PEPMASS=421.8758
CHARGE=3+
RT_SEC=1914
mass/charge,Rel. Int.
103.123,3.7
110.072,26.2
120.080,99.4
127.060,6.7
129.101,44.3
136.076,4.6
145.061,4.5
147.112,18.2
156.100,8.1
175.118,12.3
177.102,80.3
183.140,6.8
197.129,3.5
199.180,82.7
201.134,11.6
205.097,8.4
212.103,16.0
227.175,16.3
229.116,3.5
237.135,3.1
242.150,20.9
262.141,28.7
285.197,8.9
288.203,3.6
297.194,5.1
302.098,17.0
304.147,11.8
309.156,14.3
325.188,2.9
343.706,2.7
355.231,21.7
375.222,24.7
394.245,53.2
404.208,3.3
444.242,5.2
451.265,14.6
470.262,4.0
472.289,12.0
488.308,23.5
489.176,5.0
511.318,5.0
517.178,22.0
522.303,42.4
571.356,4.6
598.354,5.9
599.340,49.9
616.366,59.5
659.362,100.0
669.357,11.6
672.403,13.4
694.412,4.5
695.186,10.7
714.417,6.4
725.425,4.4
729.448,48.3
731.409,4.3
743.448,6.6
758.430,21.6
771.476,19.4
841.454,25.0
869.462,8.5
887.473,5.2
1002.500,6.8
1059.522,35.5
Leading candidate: GFGDEVHAYLR 99%
Explained intensity: 39%; Cleavages seen: 9 of 10; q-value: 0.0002; Observed mass: 1262.606 Da; Termini: one end was not made by the enzyme; Residues the ladder does not order: G1-F2
Fragment annotation:
659.362,y5
120.080,Imm-F
177.102,a2
522.303,y4
1059.522,y9
110.072,Imm-H
758.430,y6
302.098,internal GDE
451.265,y3
175.118,y1
869.462,y7-18
205.097,b2
1002.500,y8
444.242,y7^2+
887.473,y7
136.076,Imm-Y
288.203,y2

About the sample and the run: The digesting enzyme was trypsin.